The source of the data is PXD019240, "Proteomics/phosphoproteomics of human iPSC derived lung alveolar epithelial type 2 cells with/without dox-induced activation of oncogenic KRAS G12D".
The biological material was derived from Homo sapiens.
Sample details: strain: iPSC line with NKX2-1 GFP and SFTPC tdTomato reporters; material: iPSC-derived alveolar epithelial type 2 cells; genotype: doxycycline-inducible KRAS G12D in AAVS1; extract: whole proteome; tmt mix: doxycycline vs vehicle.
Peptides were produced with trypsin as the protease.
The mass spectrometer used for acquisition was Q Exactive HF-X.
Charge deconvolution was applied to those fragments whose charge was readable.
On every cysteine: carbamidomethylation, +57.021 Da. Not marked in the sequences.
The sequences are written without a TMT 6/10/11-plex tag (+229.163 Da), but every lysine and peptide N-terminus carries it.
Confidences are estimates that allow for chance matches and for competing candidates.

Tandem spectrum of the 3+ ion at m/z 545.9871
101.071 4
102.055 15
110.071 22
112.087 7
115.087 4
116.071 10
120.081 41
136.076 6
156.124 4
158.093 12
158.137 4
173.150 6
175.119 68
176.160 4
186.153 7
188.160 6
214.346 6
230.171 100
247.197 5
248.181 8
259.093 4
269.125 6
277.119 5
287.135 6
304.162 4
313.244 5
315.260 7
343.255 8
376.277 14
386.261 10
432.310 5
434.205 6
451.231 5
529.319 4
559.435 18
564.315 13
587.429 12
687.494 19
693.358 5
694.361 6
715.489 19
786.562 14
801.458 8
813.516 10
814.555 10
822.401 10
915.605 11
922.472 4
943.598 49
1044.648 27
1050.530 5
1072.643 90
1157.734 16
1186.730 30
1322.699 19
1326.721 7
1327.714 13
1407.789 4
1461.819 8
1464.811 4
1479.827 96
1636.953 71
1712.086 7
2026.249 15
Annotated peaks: 101.071 is imm. Q; 102.055 is imm. E; 112.087 is imm. R-NH3; 120.081 is imm. F; 158.093 is y1-NH3; 175.119 is y1; 230.171 is cleaved tag; 287.135 is y2-NH3; 304.162 is y2; 434.205 is y3-NH3; 451.231 is y3; 559.435 is a1; 564.315 is y4; 587.429 is b1; 687.494 is a2; 693.358 is y5; 715.489 is b2; 786.562 is a3; 814.555 is b3; 822.401 is y6; 915.605 is a4; 943.598 is b4; 1044.648 is a5; 1072.643 is b5
Candidate peptides:
  KQVEELFER | very strong, 99%
Modified residues: only the fixed ones
Formula: C68[13C]8H124N16[15N]2O21
Calculated monoisotopic mass: 1634.9398 Da
Precursor error: -0.2 ppm
Cleavages seen: 8 of 8
Protein: General transcription factor II-I (GTF2I, P78347)
Taxon: Homo sapiens
Neutral mass: 1634.939 Da
Residues whose order the peaks leave open: none